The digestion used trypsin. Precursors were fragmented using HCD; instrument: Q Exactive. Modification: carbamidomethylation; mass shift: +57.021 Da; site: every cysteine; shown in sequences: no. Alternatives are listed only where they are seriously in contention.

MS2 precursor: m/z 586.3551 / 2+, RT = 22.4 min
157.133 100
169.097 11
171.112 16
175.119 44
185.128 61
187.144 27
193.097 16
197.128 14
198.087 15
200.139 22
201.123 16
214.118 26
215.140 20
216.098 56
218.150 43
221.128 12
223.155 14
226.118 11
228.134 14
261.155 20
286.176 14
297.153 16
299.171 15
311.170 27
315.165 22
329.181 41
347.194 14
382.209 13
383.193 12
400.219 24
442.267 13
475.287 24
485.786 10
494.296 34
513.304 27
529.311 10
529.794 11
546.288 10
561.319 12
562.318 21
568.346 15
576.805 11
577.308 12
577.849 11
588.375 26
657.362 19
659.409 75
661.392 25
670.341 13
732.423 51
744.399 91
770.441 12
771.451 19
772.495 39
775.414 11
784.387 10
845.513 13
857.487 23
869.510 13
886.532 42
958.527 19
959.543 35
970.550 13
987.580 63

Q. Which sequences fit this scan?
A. ALTNLALKEAK
Estimated confidence: firm, 99%

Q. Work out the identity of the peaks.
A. a2 = 157.133; b2 = 185.128; internal LT-CO = 187.144; internal LT-H2O = 197.128; internal TN-H2O = 198.087; y2-H2O = 200.139; y2-NH3 = 201.123; internal LT = 215.140; internal TN = 216.098; y2 = 218.150; internal NL = 228.134; b3 = 286.176; internal NLA = 299.171; y3-H2O = 329.181; y3 = 347.194; b4-H2O = 382.209; b4-NH3 = 383.193; b4 = 400.219; internal LTNL = 442.267; y4 = 475.287; y9-NH3²⁺ = 485.786; y9²⁺ = 494.296; b5 = 513.304; precursor-NH3²⁺ = 577.849; y5 = 588.375; y6 = 659.409; y7 = 772.495; y8-NH3 = 869.510; y8 = 886.532; y9-NH3 = 970.550; y9 = 987.580